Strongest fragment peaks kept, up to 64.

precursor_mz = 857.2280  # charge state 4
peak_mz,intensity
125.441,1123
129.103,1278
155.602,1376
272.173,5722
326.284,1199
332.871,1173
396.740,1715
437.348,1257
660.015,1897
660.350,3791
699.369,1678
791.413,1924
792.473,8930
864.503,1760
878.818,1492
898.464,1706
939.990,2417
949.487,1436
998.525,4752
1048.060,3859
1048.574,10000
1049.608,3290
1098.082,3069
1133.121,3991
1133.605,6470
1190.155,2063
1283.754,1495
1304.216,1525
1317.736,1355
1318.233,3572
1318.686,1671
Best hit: RRPVPIPGSEFVMDVDTVVVAIGQAPNPLVPR
Match probability: 0.90
Formula: C154H253N43O43S; Explained intensity: 56%; Cleavages seen: 8 of 31; Order taken from the database: R1-D14, V15-D16, T17-V18, V20-A21, G23-A25, P26-V30, P31-R32
Assignments:
y2: 272.173
y7: 792.473
y7++: 396.740
y10: 1048.574
b14++: 791.413
b16++: 898.464
b18++: 998.525
b19++: 1048.060
b21++: 1133.121
b25+++: 878.818
y17-H2O++: 864.503
b12-H2O: 1317.736
b17-H2O++: 939.990

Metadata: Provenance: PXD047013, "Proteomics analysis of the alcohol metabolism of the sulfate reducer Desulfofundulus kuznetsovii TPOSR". Source organism: Desulfofundulus sp. TPOSR. Conditions of this sample: strain: TPOSR (DSM 110707); genome: GCF_011393055.1; material: cells; treatment: lactate (20 mM) as electron donor; time: mid-exponential phase. Peptides were produced with trypsin as the protease. The measurements used Orbitrap Exploris 480 as the mass spectrometer and HCD for fragmentation.